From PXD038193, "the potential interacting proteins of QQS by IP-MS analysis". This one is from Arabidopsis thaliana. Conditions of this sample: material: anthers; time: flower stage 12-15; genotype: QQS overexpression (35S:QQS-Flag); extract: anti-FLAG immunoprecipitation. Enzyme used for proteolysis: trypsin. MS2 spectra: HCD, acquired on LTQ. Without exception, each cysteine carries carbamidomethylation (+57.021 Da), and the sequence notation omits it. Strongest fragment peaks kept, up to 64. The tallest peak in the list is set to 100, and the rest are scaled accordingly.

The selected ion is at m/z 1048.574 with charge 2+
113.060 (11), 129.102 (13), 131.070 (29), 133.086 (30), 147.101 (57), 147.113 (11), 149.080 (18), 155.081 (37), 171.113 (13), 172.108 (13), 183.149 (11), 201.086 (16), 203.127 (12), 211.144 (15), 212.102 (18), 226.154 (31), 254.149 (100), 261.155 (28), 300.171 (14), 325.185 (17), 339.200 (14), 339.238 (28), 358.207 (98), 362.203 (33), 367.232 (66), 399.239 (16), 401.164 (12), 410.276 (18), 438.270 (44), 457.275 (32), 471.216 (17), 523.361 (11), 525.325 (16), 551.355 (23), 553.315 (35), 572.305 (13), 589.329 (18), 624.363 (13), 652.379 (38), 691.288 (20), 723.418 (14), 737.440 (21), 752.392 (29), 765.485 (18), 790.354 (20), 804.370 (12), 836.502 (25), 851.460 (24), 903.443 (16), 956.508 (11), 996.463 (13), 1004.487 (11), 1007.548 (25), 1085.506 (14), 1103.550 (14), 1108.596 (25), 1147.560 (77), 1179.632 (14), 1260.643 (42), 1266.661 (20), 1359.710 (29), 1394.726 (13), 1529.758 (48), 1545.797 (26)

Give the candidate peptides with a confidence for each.
ALPGVLWVLPDSYLDVPNK (prob. 99%)

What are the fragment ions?
129.102 y1-H2O | 147.113 y1 | 254.149 internal-PGV | 261.155 y2 | 339.200 b4 | 358.207 y3 | 367.232 internal-LPGV | 399.239 internal-VLW | 410.276 a5 | 438.270 b5 | 457.275 y4 | 523.361 a6 | 551.355 b6 | 553.315 internal-PGVLW | 572.305 y5 | 652.379 internal-PGVLWV | 691.288 internal-PDSYLD | 737.440 b7 | 836.502 b8 | 956.508 y17 2+ | 1147.560 y10 | 1260.643 y11 | 1359.710 y12 | 1545.797 y13

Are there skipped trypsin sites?
None present.

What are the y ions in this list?
y1, y2, y3, y4, y5, y10, y11, y12, y13 and y17.

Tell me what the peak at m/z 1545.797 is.
mz=1545.797; ion=y13; description=the last 13 residues (WVLPDSYLDVPNK), charge 1+

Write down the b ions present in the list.
b4, b5, b6, b7 and b8.